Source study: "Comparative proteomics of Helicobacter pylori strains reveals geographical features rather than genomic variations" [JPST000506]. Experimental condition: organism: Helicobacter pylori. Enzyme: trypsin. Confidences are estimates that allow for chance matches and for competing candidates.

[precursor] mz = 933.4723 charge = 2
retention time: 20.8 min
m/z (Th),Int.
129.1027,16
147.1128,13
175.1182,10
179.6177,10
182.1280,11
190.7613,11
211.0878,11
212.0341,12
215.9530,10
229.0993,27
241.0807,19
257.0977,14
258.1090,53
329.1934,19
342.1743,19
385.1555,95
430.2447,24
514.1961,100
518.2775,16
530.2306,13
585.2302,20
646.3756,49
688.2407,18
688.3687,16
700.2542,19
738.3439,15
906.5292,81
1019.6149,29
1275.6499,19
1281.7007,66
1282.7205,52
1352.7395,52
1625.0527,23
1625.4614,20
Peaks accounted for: 147.11: y1 +K; 646.38: y5; 906.53: y7 +FI; 1019.61: y8 +I; 1281.70: y10 +DF; 1352.74: y11 +A; 257.10: b2 +C[Pyro-carbamidomethyl]L; 385.16: b3 +Q; 514.20: b4 +E; 585.23: b5 +A; 700.25: b6 +D; 129.10: y1-H2O; 229.10: a2; 258.11: internal-QE
Top candidate: C[Pyro-carbamidomethyl]LQEADFIFIEELKK
Confidence: 0.75
Measured neutral mass: 1864.930 Da